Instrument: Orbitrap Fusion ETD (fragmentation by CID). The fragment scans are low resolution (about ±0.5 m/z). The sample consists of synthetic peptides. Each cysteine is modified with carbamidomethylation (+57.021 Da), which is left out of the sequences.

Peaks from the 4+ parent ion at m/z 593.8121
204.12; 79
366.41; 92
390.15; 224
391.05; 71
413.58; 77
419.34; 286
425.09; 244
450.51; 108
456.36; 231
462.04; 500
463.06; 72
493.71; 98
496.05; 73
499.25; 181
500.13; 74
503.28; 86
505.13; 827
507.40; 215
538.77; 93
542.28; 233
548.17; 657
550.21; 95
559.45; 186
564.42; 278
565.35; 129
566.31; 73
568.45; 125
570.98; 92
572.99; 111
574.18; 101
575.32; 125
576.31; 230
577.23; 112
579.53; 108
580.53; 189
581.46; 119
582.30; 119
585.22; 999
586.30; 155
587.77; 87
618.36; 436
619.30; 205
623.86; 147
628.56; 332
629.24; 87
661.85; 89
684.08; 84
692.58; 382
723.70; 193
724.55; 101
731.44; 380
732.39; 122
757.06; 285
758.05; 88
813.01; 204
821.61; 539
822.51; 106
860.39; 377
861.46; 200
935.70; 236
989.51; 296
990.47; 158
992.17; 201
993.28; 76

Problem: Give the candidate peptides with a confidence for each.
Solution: KVFTHSSLLNQQEEIDIWGK (0.99)

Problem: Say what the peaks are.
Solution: b13 3+ = 505.13 | b14 3+ = 548.17 | b14 2+ = 821.61 | b12 3+ = 462.04 | y5 = 618.36 | b12 2+ = 692.58 | y6 = 731.44 | y7 = 860.39 | b11 2+ = 628.56 | y8 = 989.51 | b13 2+ = 757.06 | b10 2+ = 564.42 | b16 2+ = 935.70 | y3 = 390.15 | b9 2+ = 507.40 | y5 isotope = 619.30 | b17 2+ = 992.17 | y7 isotope = 861.46 | y9 2+ = 559.45 | y8 isotope = 990.47 | y6 isotope = 732.39 | y6 2+ = 366.41 | y4 = 503.28 | y2 = 204.12 | y3 isotope = 391.05

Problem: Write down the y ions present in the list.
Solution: y2, y3, y4, y5, y6, y7, y8 and y9.

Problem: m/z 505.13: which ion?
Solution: Assignment for m/z 505.13: b13 3+, i.e. the first 13 residues (KVFTHSSLLNQQE), charge 3+.

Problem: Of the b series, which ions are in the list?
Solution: b9, b10, b11, b12, b13, b14, b16 and b17.